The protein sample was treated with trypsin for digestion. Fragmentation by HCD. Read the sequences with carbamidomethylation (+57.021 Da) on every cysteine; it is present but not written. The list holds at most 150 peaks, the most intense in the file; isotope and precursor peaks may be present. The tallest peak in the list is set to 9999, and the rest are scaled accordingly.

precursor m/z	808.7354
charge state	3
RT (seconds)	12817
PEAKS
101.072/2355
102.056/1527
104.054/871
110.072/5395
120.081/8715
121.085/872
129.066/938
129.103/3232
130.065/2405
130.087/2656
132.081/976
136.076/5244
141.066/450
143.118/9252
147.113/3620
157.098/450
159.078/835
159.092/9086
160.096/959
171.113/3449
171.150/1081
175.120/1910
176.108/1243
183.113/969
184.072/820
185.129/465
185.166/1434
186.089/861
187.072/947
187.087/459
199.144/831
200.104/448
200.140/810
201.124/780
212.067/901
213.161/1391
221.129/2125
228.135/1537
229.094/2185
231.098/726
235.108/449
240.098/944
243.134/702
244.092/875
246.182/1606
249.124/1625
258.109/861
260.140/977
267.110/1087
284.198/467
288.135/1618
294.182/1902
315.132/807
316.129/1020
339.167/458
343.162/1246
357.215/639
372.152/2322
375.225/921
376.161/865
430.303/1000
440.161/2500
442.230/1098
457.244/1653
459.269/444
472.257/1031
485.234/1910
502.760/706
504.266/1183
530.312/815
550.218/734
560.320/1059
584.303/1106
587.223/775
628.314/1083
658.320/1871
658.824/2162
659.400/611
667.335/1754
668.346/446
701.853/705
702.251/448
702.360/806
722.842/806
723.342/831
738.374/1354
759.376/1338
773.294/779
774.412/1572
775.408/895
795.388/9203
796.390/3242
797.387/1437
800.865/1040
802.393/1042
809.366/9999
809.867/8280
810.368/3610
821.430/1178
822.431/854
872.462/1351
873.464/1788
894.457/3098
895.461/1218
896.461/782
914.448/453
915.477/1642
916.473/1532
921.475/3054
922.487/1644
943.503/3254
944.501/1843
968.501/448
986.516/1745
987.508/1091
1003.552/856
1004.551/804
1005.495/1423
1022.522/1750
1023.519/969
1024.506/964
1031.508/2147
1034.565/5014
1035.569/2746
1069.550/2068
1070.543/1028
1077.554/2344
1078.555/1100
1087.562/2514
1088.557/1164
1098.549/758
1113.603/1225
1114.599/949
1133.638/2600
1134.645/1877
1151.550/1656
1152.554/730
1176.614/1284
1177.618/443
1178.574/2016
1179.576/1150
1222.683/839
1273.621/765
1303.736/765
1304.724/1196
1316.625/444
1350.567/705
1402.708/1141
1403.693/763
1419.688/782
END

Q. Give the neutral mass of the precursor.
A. The neutral mass is 2423.184 Da, from (m/z − 1.00728) × 3.

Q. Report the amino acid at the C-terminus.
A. Lysine, written K.

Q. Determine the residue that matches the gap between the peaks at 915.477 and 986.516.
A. Gap of 71.039 observed, consistent with residue mass 71.037 for alanine (A).

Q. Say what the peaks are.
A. 101.072: immonium Q | 102.056: immonium E | 110.072: immonium H | 120.081: immonium F | 121.085: immonium F isotope | 129.103: y1-H2O | 130.087: y1-NH3 | 136.076: immonium Y | 147.113: y1 | 159.092: immonium W | 160.096: immonium W isotope | 221.129: a2 | 228.135: int(VGA) | 246.182: y2 | 249.124: b2 | 357.215: y3-H2O | 375.225: y3 | 472.257: int(LATW) | 502.760: y9-H2O^2+ | 504.266: y4 | 628.314: b11-H2O^2+ | 667.335: y5 | 701.853: b12^2+ | 702.360: b12^2+ isotope | 738.374: y6 | 795.388: y7 | 796.390: y7 isotope | 797.387: y7 2nd isotope | 802.393: b7 | 894.457: y8 | 895.461: y8 isotope | 896.461: y8 2nd isotope | 915.477: b8 | 916.473: b8 isotope | 968.501: b9-H2O | 986.516: b9 | 1005.495: y9-NH3 | 1022.522: y9 | 1023.519: y9 isotope | 1031.508: y18-NH3^2+ | 1069.550: b10-H2O | 1087.562: b10 | 1088.557: b10 isotope | 1151.550: y10 | 1152.554: y10 isotope | 1273.621: b11 | 1402.708: b12

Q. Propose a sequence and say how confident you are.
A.
1. FTPTHAFLATWEQVGAYEEVK, 0.99

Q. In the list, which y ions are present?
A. y1, y2, y3, y4, y5, y6, y7, y8, y9 and y10.

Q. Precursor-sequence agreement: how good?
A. Referenced to the computed m/z of 808.7339, the error is +1.9 ppm.

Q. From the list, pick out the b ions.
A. b2, b7, b8, b9, b10, b11 and b12.

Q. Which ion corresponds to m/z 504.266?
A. That's y4 at m/z 504.266, in other words the last 4 residues (EEVK), charge 1+.